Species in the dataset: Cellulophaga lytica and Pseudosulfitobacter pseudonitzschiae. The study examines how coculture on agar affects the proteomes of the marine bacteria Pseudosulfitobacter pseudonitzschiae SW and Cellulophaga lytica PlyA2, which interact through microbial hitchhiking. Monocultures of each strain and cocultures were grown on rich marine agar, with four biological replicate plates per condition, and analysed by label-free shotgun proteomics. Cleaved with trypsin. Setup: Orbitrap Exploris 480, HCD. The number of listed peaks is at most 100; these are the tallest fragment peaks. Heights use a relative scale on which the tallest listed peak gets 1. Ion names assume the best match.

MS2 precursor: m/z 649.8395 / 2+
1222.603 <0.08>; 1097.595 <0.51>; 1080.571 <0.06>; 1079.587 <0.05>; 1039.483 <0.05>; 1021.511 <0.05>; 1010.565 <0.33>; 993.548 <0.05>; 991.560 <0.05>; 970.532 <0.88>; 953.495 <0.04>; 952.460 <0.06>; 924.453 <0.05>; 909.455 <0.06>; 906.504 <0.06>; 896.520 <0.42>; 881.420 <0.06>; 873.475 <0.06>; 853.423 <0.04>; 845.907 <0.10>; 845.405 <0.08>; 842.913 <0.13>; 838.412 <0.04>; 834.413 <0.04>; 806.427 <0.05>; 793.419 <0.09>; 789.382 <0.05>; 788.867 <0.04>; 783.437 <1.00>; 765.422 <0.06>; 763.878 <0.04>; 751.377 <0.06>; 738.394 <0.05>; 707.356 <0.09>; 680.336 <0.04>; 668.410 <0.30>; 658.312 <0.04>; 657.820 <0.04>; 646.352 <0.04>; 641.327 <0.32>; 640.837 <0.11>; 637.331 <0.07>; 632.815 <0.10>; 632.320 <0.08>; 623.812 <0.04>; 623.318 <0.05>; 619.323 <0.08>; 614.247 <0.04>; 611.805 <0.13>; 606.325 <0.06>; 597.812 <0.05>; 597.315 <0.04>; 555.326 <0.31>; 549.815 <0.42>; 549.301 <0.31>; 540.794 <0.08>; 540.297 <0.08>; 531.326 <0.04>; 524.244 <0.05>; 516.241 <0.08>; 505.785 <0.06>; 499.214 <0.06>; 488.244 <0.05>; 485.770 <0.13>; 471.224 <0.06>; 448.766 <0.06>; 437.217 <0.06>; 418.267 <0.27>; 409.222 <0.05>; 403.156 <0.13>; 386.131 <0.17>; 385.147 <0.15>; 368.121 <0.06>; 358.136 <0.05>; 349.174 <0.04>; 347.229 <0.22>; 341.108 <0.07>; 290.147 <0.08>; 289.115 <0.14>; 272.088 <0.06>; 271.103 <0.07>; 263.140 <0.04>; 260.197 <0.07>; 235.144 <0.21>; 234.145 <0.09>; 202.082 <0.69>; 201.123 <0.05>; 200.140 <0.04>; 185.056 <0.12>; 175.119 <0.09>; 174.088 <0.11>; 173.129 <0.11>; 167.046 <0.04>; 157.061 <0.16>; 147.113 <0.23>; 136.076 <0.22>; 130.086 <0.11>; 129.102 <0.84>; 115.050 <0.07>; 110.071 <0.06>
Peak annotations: {"783.437": "y7", "129.102": "y1-H2O", "202.082": "b2", "1097.595": "y10", "896.520": "y8", "1010.565": "y9", "641.327": "p-NH3++", "549.301": "y10++", "555.326": "y5", "668.410": "y6", "418.267": "y4", "147.113": "y1", "347.229": "y3", "386.131": "b4-NH3", "385.147": "b4-H2O", "289.115": "b3", "403.156": "b4", "185.056": "b2-NH3", "130.086": "y1-NH3", "173.129": "int. SL-CO", "174.088": "a2", "640.837": "p-H2O++", "540.794": "y10-NH3++", "540.297": "y10-H2O++", "516.241": "b5", "260.197": "y2", "271.103": "b3-H2O", "881.420": "b8", "499.214": "b5-NH3", "765.422": "y7-H2O", "110.071": "imm(H)", "606.325": "y11++", "448.766": "y8++", "437.217": "int. DLHA", "505.785": "y9++", "272.088": "b3-NH3", "1080.571": "y10-NH3", "488.244": "a5", "1039.483": "b10", "597.812": "y11-NH3++", "201.123": "int. SL", "1079.587": "y10-H2O", "409.222": "int. LHAS", "614.247": "b6-NH3", "853.423": "a8", "597.315": "y11-H2O++"}
Putative peptide: SNSNIDLHASLK
Certainty: 99%
Other possibilities: none
Modified residues: none
Elemental formula: C54H91N17O20
Explained intensity: 62%
Species: Cellulophaga lytica
Order not shown by the fragments: none